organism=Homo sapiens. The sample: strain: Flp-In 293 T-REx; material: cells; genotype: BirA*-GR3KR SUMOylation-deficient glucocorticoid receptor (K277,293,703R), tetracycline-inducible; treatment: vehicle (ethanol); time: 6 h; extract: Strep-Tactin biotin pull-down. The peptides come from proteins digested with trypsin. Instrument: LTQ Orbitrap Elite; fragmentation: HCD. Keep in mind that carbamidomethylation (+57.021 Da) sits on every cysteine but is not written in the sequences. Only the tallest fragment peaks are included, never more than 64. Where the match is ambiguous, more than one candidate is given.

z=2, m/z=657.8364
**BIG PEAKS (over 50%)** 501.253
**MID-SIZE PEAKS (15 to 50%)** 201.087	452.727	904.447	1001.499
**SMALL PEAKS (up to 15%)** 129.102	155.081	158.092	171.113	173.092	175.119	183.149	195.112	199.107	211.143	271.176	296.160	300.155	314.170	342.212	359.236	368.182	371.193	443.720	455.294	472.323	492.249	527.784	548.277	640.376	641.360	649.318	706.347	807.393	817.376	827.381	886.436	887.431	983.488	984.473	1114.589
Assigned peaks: 175.12 -> y1 +R, 548.28 -> y5, 649.32 -> y6 +T, 706.35 -> y7 +G, 807.39 -> y8 +T, 904.45 -> y9 +P, 452.73 -> y9^2, 1001.50 -> y10 +P, 501.25 -> y10^2, 1114.59 -> y11 +L, 201.09 -> b2 +AE, 314.17 -> b3 +L, 158.09 -> y1-NH3, 886.44 -> y9-H2O, 443.72 -> y9-H2O^2, 983.49 -> y10-H2O, 984.47 -> y10-NH3, 492.25 -> y10-H2O^2, 296.16 -> b3-H2O, 173.09 -> a2, 171.11 -> internal PT-CO, 183.15 -> internal LP-CO, 195.11 -> internal PP, 199.11 -> internal PT, 211.14 -> internal LP
Likeliest peptide: AELPPTGTSNATR, probability 99%
Mods: none
Molecular formula: C54H91N17O21
Share of listed intensity explained: 84%
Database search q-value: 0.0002
From protein: Myocardin-related transcription factor B (MRTFB, Q9ULH7)
Residues: 472-484
Protein's organism: Homo sapiens